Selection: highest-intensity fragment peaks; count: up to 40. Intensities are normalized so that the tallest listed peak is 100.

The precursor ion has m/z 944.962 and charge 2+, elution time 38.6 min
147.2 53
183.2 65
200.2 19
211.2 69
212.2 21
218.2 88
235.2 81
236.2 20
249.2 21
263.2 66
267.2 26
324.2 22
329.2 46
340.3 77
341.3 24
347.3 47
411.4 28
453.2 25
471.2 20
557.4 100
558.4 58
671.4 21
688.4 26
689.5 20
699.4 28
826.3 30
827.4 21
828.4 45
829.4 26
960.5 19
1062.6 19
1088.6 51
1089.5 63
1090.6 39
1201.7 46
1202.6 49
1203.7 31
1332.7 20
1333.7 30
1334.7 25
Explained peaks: 147.2 = y1, 200.2 = y2-H2O, 218.2 = y2, 235.2 = a2, 263.2 = b2, 329.2 = y3-H2O, 347.3 = y3, 557.4 = y5, 671.4 = a6 or y6-NH3, 688.4 = y6, 699.4 = b6, 828.4 = b7, 829.4 = b7 13C, 1088.6 = b9, 1201.7 = b10, 1332.7 = b11
Plausible peptides:
  VYIGEHEMEIMPLEAK, high, 99%
Molecular formula: C84H133N19O26S2
Calculated mass: 1887.9111 Da
Intensity explained: 48%
Bonds covered: 9 of 15
Residues the ladder does not order: V1-Y2, I3-H6, M8-E9, P12-L13

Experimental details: In terms of species, the sample is from Apis mellifera. Recorded for this sample: material: hemocytes; extract: cell-surface tryptic shaving peptides. Digested with trypsin. These are HCD spectra acquired on Orbitrap Exploris 240. Fragment masses are of low resolution, good to about 0.5 m/z.